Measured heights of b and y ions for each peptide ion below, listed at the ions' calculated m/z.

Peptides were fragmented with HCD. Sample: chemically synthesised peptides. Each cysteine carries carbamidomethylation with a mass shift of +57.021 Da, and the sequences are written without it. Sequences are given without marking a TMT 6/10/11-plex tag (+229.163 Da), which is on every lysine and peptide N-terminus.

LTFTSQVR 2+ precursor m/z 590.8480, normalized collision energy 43
- 175.119 [100] y1
- 591.370 [71] b3
- 343.254 [48] b1
- 444.302 [47] b2
- 838.442 [30] y7
- 692.418 [29] b4
- 779.450 [22] b5
- 737.394 [15] y6
- 907.509 [15] b6
- 274.187 [13] y2
- 590.326 [12] y5
- 489.278 [11] y4
- 402.246 [8] y3
- 369.201 [2] y6²⁺

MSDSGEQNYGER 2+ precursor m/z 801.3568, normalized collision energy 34
- 563.270 [100] b3
- 1039.444 [87] y9
- 175.119 [47] y1
- 1241.531 [44] b9
- 836.366 [37] b6
- 361.211 [35] b1
- 766.348 [32] y6
- 964.424 [24] b7
- 1078.467 [23] b8
- 707.323 [15] b5
- 1427.595 [15] b11
- 650.302 [13] b4
- 448.243 [12] b2
- 1154.471 [12] y10
- 952.412 [10] y8
- 524.246 [9] y4
- 638.289 [7] y5
- 1298.552 [7] b10
- 895.390 [3] y7

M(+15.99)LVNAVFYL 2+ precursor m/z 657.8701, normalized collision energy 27
- 873.507 [100] b6
- 1020.575 [77] b7
- 295.165 [67] y2
- 774.438 [48] b5
- 442.234 [11] y3
- 703.401 [10] b4
- 589.358 [7] b3
- 132.102 [2] y1
- 490.290 [2] b2
- 1183.638 [2] b8

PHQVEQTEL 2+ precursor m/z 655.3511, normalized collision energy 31
- 474.759 [100] b6²⁺
- 820.451 [59] b5
- 410.729 [58] b5²⁺
- 691.409 [51] b4
- 525.282 [41] b7²⁺
- 592.340 [39] b3
- 589.804 [35] b8²⁺
- 948.510 [32] b6
- 346.208 [25] b4²⁺
- 464.282 [22] b2
- 362.192 [11] y3
- 1049.558 [9] b7
- 261.145 [5] y2
- 132.102 [4] y1
- 490.251 [4] y4
- 1178.600 [3] b8

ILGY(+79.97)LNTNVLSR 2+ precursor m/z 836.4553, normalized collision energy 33
- 343.254 [100] b1
- 456.338 [58] b2
- 1329.656 [55] y11
- 1216.572 [42] y10
- 175.119 [37] y1
- 375.235 [20] y3
- 262.151 [19] y2
- 756.389 [17] b4
- 803.437 [13] y7
- 513.360 [12] b3
- 689.394 [12] y6
- 869.474 [12] b5
- 983.516 [12] b6
- 1297.675 [12] b9
- 474.303 [11] y4
- 916.521 [11] y8
- 1198.607 [11] b8
- 588.346 [10] y5
- 1497.792 [9] b11
- 1159.551 [7] y9
- 1410.760 [7] b10
- 345.201 [3] y6²⁺